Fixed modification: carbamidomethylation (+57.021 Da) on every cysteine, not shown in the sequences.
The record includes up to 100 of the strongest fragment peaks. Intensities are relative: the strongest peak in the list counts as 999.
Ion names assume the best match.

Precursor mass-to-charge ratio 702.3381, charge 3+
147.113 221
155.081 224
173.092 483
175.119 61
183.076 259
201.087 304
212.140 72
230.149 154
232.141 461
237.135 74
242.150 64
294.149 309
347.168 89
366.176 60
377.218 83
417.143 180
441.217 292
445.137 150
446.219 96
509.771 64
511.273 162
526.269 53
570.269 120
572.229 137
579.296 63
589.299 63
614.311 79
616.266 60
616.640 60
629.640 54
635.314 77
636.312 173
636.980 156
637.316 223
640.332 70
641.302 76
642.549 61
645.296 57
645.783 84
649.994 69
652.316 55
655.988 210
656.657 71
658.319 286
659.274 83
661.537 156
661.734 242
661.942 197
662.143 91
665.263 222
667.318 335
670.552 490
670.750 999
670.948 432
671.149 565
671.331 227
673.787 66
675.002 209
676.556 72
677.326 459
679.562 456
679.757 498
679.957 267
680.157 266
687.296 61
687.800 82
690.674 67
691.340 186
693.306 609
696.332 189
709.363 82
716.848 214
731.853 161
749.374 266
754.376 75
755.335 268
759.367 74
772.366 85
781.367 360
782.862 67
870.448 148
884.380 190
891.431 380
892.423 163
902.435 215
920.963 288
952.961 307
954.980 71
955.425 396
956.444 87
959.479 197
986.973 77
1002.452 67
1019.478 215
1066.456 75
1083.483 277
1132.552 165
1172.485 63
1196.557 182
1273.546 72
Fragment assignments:
147.113: y1 +K
294.149: y2 +M(ox)
441.217: y3 +F
570.269: y4 +E
641.302: y5 +A
755.335: y6 +N
884.380: y7 +E
955.425: y8 +A
1083.483: y9 +Q
1196.557: y10 +I
667.318: y11++ +H
716.848: y12++ +V
781.367: y13++ +E
902.435: y14++ +K(gg)
952.961: y15++ +T
201.087: b2 +EA
230.149: y2-CH4SO
377.218: y3-CH4SO
691.340: y6-CH4SO
1019.478: y9-CH4SO
1066.456: y9-NH3
635.314: y11-CH4SO++
658.319: y11-H2O++
749.374: y13-CH4SO++
772.366: y13-H2O++
920.963: y15-CH4SO++
183.076: b2-H2O
526.269: b4-H2O
754.376: b6-H2O
891.431: b7-H2O
892.423: b7-NH3
446.219: b7-H2O++
1132.552: b9-H2O
759.367: b13-H2O++
173.092: a2
696.332: precursor-H2O+++
366.176: int EVH
Rank 1: EATK(gg)EVHIQAENAEFM(ox)K
Confidence: 99%
Modifications: a diglycine remnant of ubiquitin on K4 and oxidation on M16
Elemental formula: C89H141N25O32S
Mass error: +1.4 ppm
Matched intensity: 41%
Order not fixed by the main ion series: E1-A2

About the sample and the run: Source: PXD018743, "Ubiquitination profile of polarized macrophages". The sample comes from Mus musculus. Sample conditions: material: macrophages; treatment: interleukin-4; extract: K-ε-GG ubiquitin remnant peptide enrichment. Enzyme used for proteolysis: trypsin. The measurements used Q Exactive as the mass spectrometer and HCD for fragmentation.